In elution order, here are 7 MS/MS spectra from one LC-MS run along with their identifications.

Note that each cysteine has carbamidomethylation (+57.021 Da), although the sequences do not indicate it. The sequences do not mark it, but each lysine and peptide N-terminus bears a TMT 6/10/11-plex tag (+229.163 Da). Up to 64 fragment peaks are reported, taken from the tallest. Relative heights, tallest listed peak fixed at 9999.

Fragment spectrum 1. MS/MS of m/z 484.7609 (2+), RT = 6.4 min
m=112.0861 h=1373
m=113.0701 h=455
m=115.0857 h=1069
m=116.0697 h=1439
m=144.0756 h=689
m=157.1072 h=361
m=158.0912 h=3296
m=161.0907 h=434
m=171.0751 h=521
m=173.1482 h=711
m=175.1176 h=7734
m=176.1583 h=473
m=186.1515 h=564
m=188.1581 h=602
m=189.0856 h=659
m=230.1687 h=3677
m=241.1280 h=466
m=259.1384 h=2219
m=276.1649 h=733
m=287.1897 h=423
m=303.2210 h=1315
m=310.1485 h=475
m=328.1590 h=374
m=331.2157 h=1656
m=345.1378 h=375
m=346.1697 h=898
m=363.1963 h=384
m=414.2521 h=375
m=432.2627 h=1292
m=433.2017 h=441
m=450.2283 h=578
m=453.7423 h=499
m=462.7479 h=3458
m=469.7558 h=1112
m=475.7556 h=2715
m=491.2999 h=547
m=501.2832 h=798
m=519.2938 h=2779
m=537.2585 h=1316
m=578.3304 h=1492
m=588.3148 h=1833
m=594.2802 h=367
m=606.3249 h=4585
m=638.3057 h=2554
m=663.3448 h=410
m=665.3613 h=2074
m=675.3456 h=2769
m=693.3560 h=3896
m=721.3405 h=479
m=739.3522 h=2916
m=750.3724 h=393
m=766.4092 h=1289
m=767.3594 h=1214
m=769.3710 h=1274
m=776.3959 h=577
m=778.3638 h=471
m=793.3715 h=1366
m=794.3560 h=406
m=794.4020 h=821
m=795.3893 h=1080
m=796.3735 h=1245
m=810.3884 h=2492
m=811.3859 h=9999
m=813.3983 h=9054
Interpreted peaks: 175.1176 y_1 +R, 276.1649 y_2 +T, 363.1963 y_3 +S, 450.2283 y_4 +S, 537.2585 y_5 +S, 638.3057 y_6 +T, 331.2157 b_1 +T, 432.2627 b_2 +T, 519.2938 b_3 +S, 606.3249 b_4 +S, 693.3560 b_5 +S, 794.4020 b_6 +T, 157.1072 y_1-H2O, 158.0912 y_1-NH3, 259.1384 y_2-NH3, 346.1697 y_3-NH3, 433.2017 y_4-NH3, 414.2521 b_2-H2O, 501.2832 b_3-H2O, 588.3148 b_4-H2O, 675.3456 b_5-H2O, 776.3959 b_6-H2O, 303.2210 a_1, 491.2999 a_3, 578.3304 a_4, 665.3613 a_5, 766.4092 a_6, 475.7556 prec-H2O++, 161.0907 internal TS-CO, 171.0751 internal TS-H2O, 189.0856 internal TS, 112.0861 imm(R-NH3), 230.1687 tag ion
Top candidate: TTSSSTR
Assignment confidence: 99%
Other contenders: none in contention
Chemical formula: C35[13C]4H70N11[15N]O16
Explained intensity: 56%

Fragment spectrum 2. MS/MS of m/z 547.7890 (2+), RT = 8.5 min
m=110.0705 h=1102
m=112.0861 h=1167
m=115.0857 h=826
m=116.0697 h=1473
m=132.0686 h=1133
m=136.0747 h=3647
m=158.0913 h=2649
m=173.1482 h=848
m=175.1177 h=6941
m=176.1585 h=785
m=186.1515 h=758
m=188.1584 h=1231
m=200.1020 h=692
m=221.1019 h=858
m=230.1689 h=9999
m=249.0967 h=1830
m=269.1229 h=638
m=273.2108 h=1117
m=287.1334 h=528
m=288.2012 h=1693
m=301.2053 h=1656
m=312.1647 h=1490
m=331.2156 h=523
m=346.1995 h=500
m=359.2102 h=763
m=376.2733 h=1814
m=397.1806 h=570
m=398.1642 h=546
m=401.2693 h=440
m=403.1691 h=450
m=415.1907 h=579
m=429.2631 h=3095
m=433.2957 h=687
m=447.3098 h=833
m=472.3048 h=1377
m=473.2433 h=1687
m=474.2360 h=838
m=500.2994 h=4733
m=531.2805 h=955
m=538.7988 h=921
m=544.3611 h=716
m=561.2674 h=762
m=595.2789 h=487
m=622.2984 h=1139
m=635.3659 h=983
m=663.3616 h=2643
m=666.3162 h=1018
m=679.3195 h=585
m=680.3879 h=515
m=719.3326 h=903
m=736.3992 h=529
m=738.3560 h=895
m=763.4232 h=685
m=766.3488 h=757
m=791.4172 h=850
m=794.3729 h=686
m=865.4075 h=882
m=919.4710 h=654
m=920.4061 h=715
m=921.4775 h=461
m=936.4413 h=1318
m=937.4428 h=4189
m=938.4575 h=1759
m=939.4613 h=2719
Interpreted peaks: 175.1177 y_1 +R, 595.2789 y_4 +YQE, 666.3162 y_5 +A, 794.3729 y_6 +Q, 301.2053 b_1 +A, 429.2631 b_2 +Q, 500.2994 b_3 +A, 663.3616 b_4 +Y, 791.4172 b_5 +Q, 158.0913 y_1-NH3, 287.1334 y_2-NH3, 415.1907 y_3-NH3, 273.2108 a_1, 401.2693 a_2, 472.3048 a_3, 635.3659 a_4, 763.4232 a_5, 112.0861 imm(R-NH3), 136.0747 imm(Y), 230.1689 tag ion
Top candidate: AQAYQER
Assignment confidence: 99%
Other contenders: none in contention
Chemical formula: C44[13C]4H76N13[15N]O15
Explained intensity: 50%

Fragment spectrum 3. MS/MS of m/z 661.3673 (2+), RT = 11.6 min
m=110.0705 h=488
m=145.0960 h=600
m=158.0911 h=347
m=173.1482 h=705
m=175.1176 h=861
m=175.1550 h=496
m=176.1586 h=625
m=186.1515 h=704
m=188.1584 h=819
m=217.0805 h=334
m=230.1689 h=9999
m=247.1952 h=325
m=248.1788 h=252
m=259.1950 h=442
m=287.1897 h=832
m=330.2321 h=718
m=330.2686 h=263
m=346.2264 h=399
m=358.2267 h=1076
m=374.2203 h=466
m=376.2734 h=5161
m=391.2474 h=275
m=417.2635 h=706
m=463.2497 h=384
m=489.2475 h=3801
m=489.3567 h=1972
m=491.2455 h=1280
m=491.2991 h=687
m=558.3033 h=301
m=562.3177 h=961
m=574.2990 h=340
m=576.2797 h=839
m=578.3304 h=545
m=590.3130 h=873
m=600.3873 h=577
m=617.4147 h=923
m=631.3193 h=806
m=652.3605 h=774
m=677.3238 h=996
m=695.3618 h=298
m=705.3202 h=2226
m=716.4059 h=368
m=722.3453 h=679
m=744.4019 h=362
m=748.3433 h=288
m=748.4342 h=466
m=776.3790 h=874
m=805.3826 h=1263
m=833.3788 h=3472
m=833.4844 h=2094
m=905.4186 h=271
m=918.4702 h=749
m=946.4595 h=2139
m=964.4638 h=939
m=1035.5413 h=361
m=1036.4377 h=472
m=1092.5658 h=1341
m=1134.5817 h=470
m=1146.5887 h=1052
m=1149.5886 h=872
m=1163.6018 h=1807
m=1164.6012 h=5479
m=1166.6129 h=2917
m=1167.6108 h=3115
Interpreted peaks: 376.2734 y_1 +K, 489.3567 y_2 +L, 617.4147 y_3 +Q, 833.4844 y_5 +SE, 1035.5413 y_7 +SD, 287.1897 b_1 +G, 374.2203 b_2 +S, 489.2475 b_3 +D, 576.2797 b_4 +S, 705.3202 b_5 +E, 833.3788 b_6 +Q, 946.4595 b_7 +L, 600.3873 y_3-NH3, 259.1950 a_1, 346.2264 a_2, 677.3238 a_5, 805.3826 a_6, 918.4702 a_7, 652.3605 prec-H2O++, 230.1689 tag ion
Top candidate: GSDSEQLK
Assignment confidence: 90%
Other contenders: none in contention
Chemical formula: C50[13C]8H98N12[15N]2O20
Explained intensity: 51%
Probably mixed in: QSEGLSDK (2+), giving 491.2991 y_2, 574.2990 b_3, 578.3304 y_3, 631.3193 b_4, 744.4019 b_5, 748.4342 y_5

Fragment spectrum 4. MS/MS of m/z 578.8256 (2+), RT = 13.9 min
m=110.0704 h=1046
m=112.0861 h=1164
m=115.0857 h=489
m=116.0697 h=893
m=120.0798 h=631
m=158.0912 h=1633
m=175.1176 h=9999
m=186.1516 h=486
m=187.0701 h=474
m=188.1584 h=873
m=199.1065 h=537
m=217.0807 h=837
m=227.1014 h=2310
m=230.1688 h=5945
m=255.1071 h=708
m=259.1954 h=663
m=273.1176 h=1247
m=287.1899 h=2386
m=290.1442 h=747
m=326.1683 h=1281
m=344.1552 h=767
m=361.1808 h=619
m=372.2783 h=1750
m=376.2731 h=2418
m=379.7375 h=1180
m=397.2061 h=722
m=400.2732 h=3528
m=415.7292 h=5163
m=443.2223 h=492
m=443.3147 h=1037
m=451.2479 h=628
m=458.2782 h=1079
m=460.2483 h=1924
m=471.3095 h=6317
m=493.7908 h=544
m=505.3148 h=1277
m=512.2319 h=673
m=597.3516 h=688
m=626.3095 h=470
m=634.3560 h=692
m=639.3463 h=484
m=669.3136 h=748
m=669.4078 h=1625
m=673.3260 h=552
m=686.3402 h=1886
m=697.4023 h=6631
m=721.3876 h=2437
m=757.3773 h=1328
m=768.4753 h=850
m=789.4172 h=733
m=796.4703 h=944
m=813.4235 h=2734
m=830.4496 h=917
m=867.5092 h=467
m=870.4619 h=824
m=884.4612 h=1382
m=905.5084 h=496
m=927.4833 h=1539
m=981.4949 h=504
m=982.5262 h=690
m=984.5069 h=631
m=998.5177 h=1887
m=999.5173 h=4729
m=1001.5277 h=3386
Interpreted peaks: 175.1176 y_1 +R, 290.1442 y_2 +D, 361.1808 y_3 +A, 460.2483 y_4 +V, 686.3402 y_6 +PE, 757.3773 y_7 +A, 870.4619 y_8 +L, 287.1899 b_1 +G, 400.2732 b_2 +L, 471.3095 b_3 +A, 697.4023 b_5 +PE, 796.4703 b_6 +V, 867.5092 b_7 +A, 982.5262 b_8 +D, 158.0912 y_1-NH3, 273.1176 y_2-NH3, 344.1552 y_3-NH3, 443.2223 y_4-NH3, 669.3136 y_6-NH3, 259.1954 a_1, 372.2783 a_2, 443.3147 a_3, 669.4078 a_5, 768.4753 a_6, 187.0701 internal AD, 199.1065 internal PE-CO, 227.1014 internal PE, 326.1683 internal PEV, 397.2061 internal APEV, 512.2319 internal PEVAD, 112.0861 imm(R-NH3), 230.1688 tag ion
Top candidate: GLAPEVADR
Assignment confidence: 99%
Other contenders: none in contention
Chemical formula: C47[13C]4H86N13[15N]O16
Explained intensity: 59%

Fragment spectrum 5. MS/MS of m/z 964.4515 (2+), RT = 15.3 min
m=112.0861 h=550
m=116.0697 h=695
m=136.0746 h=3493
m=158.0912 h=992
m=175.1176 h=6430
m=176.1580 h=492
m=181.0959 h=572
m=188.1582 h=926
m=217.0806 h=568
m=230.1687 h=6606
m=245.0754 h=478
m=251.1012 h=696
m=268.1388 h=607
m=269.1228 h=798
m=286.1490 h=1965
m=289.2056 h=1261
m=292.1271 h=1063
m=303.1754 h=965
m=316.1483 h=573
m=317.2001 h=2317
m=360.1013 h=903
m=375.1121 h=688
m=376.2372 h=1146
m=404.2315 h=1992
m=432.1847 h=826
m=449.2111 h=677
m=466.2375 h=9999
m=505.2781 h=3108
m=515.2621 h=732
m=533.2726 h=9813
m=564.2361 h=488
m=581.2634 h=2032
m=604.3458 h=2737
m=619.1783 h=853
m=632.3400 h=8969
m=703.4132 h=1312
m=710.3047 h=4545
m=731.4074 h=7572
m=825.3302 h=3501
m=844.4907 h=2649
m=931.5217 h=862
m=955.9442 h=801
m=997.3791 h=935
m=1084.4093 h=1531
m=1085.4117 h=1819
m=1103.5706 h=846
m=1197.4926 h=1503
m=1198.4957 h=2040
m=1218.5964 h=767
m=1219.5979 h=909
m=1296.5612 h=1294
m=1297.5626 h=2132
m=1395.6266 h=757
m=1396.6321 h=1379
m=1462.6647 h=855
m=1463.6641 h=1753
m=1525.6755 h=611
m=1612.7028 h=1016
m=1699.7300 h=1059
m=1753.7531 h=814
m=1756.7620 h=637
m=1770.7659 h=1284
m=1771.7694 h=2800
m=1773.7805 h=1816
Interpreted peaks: 175.1176 y_1 +R, 303.1754 y_2 +Q, 466.2375 y_3 +Y, 581.2634 y_4 +D, 710.3047 y_5 +E, 825.3302 y_6 +D, 997.3791 y_8 +GD, 1084.4093 y_9 +S, 1197.4926 y_10 +L, 1296.5612 y_11 +V, 1395.6266 y_12 +V, 317.2001 b_1 +S, 404.2315 b_2 +S, 533.2726 b_3 +E, 632.3400 b_4 +V, 731.4074 b_5 +V, 844.4907 b_6 +L, 931.5217 b_7 +S, 1103.5706 b_9 +GD, 1218.5964 b_10 +D, 1462.6647 b_12 +ED, 158.0912 y_1-NH3, 286.1490 y_2-NH3, 449.2111 y_3-NH3, 564.2361 y_4-NH3, 515.2621 b_3-H2O, 289.2056 a_1, 376.2372 a_2, 505.2781 a_3, 604.3458 a_4, 703.4132 a_5, 955.9442 prec-NH3++, 217.0806 internal SE, 245.0754 internal DE, 292.1271 internal YQ, 316.1483 internal SEV, 360.1013 internal DDE, 375.1121 internal SGDD, 112.0861 imm(R-NH3), 136.0746 imm(Y), 230.1687 tag ion, 1085.4117 y_9 M+1, 1198.4957 y_10 M+1, 1219.5979 b_10 M+1
Top candidate: SSEVVLSGDDEDYQR
Assignment confidence: 99%
Other contenders: none in contention
Chemical formula: C77[13C]4H127N20[15N]O33
Explained intensity: 83%

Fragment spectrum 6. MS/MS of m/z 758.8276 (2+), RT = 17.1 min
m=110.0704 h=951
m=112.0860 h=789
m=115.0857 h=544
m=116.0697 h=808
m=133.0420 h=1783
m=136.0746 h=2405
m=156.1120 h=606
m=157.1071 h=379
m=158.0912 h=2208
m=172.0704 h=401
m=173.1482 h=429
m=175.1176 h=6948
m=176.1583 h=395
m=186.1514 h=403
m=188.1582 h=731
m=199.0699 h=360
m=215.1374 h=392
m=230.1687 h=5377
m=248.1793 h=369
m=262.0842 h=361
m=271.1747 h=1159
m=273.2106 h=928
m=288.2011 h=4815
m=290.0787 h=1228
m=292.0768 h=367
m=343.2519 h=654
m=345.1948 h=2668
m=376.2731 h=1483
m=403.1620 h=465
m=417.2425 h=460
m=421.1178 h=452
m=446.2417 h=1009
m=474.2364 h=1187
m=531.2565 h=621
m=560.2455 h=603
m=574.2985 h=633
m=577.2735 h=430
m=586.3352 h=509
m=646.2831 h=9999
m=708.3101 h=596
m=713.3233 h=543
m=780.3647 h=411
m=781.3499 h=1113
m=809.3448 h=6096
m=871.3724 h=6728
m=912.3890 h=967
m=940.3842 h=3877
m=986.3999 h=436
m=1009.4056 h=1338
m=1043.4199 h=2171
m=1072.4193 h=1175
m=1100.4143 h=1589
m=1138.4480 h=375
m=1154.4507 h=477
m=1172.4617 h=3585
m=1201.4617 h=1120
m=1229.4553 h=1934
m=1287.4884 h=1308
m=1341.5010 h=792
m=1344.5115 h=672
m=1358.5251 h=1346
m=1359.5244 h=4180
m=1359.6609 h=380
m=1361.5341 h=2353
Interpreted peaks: 175.1176 y_1 +R, 288.2011 y_2 +L, 417.2425 y_3 +E, 577.2735 y_4 +C, 708.3101 y_5 +M, 871.3724 y_6 +Y, 986.3999 y_7 +D, 1043.4199 y_8 +G, 1172.4617 y_9 +E, 345.1948 b_1 +D, 474.2364 b_2 +E, 531.2565 b_3 +G, 646.2831 b_4 +D, 809.3448 b_5 +Y, 940.3842 b_6 +M, 1100.4143 b_7 +C, 1229.4553 b_8 +E, 157.1071 y_1-H2O, 158.0912 y_1-NH3, 271.1747 y_2-NH3, 560.2455 y_4-NH3, 1154.4507 y_9-H2O, 446.2417 a_2, 781.3499 a_5, 912.3890 a_6, 1072.4193 a_7, 1201.4617 a_8, 262.0842 internal CE-CO, 290.0787 internal CE, 292.0768 internal MC, 403.1620 internal CEL, 421.1178 internal MCE, 112.0860 imm(R-NH3), 133.0420 imm(C(cam)), 136.0746 imm(Y), 230.1687 tag ion
Top candidate: DEGDYMCELR
Assignment confidence: 99%
Other contenders: none in contention
Chemical formula: C59[13C]4H98N15[15N]O23S2
Explained intensity: 76%

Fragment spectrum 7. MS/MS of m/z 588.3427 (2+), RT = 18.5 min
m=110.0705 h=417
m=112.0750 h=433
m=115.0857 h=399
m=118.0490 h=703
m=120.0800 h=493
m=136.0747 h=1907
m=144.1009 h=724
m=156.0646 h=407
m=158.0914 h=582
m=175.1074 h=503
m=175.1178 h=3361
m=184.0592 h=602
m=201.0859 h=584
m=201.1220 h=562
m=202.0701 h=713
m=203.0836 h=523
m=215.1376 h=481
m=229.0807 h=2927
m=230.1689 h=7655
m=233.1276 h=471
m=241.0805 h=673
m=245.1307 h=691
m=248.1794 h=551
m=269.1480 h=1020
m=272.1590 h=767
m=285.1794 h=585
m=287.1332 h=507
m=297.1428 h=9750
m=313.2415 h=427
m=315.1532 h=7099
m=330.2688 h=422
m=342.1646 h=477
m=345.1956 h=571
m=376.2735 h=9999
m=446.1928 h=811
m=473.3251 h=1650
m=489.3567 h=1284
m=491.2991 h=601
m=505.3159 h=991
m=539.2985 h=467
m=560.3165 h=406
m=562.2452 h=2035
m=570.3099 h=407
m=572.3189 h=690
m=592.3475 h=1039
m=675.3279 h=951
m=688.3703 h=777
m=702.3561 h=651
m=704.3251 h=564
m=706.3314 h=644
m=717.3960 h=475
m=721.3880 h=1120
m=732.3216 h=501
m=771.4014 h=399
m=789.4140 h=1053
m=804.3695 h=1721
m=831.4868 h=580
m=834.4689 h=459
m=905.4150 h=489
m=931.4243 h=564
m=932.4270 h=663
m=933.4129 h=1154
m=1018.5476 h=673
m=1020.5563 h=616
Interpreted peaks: 175.1178 y_1 +R, 831.4868 y_7, 345.1956 b_1 +D, 688.3703 b_4 +TLE, 789.4140 b_5 +T, 158.0914 y_1-NH3, 771.4014 b_5-H2O, 230.1689 tag ion
Top candidate: DTLETIVR
Assignment confidence: 90%
Other contenders: none in contention
Chemical formula: C48[13C]4H91N12[15N]O17
Explained intensity: 18%

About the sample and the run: They suggest casein labelled with tandem mass tags (TMT) and measured in four runs, possibly as a method or standard test. The digestion used trypsin. How were the ions fragmented? By HCD.